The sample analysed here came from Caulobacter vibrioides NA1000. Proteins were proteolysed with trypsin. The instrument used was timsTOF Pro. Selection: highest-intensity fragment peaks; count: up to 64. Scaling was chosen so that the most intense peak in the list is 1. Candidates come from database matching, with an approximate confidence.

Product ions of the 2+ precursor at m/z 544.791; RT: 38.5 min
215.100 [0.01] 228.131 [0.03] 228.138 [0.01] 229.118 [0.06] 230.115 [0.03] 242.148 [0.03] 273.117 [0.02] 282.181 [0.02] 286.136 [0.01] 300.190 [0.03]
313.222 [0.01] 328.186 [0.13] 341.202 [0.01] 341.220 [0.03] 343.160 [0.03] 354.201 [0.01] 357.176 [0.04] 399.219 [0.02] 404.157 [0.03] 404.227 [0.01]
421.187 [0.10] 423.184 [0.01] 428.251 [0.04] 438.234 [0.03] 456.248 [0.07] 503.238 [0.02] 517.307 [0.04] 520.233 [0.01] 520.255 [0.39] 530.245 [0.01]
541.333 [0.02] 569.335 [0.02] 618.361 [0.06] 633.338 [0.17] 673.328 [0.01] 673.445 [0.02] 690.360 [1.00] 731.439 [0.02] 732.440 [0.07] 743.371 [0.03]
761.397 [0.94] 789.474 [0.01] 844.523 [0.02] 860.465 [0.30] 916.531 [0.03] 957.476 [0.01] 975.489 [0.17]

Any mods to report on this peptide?
No.

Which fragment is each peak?
421.187 -> y3; 520.255 -> y4; 633.338 -> y5; 690.360 -> y6; 761.397 -> y7; 860.465 -> y8; 975.489 -> y9; 229.118 -> b2; 328.186 -> b3; 399.219 -> b4; 456.248 -> b5; 569.335 -> b6; 273.117 -> y2-17; 404.157 -> y3-17; 673.328 -> y6-17; 957.476 -> y9-18; 438.234 -> b5-18; 300.190 -> a3; 428.251 -> a5; 541.333 -> a6; 215.100 -> int. DV; 242.148 -> int. AGI; 341.220 -> int. VAGI; 343.160 -> int. DVAG

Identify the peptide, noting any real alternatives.
LDVAGIVMDR 0.99

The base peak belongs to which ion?
That peak, m/z 690.360, is y6: the last 6 residues (GIVMDR), charge 1+.

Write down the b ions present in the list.
b2, b3, b4, b5 and b6.

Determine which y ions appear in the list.
y3, y4, y5, y6, y7, y8 and y9.

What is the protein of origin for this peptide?
Large ribosomal subunit protein bL20 (rplT, B8H308), residues 83 to 92.